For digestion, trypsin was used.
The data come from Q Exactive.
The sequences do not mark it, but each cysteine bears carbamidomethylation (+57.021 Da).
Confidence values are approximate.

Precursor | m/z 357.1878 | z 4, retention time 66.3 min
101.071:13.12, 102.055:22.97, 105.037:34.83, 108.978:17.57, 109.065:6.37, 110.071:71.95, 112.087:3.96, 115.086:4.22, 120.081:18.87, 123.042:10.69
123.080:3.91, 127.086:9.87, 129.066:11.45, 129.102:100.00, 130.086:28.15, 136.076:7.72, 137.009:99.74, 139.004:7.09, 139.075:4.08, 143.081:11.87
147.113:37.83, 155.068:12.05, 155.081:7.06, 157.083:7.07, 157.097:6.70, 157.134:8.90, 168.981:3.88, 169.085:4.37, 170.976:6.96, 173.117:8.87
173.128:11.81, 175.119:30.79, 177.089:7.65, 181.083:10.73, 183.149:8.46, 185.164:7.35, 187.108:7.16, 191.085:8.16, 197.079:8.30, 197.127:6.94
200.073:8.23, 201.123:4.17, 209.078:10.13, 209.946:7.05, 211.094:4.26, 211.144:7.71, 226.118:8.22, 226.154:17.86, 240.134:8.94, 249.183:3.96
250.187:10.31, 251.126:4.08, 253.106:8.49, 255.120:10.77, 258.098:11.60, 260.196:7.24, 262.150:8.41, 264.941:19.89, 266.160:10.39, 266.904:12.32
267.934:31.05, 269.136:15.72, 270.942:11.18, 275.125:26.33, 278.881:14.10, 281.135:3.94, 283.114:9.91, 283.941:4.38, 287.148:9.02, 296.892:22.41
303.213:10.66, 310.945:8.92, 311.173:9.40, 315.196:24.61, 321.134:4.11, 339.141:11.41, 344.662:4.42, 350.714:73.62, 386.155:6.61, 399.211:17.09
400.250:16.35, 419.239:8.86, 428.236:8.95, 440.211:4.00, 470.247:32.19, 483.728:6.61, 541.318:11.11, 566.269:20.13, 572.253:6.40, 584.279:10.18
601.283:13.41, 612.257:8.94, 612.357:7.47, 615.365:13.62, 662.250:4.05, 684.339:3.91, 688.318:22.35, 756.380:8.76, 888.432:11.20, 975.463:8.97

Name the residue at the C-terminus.
Arginine, R.

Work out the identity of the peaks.
175.12 y1
262.15 y2
399.21 y3
470.25 y4
601.28 y5
688.32 y6
344.66 y6^2
888.43 y8
975.46 y9
129.07 b2
226.12 b3
101.07 a2
110.07 imm. H
112.09 imm. R-NH3

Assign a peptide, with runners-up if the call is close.
AGPKPSSLSMAHSR (0.99)

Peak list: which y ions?
y1, y2, y3, y4, y5, y6, y8 and y9.

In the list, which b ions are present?
b2 and b3.

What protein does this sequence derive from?
Zinc finger piccolo-type domain-containing protein (EGK_11633, G7MIM0, Macaca mulatta), residues 3496 to 3509; it is shared, with other genes numbering 1.

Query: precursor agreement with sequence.
+1.9 ppm, based on a calculated m/z of 357.1871.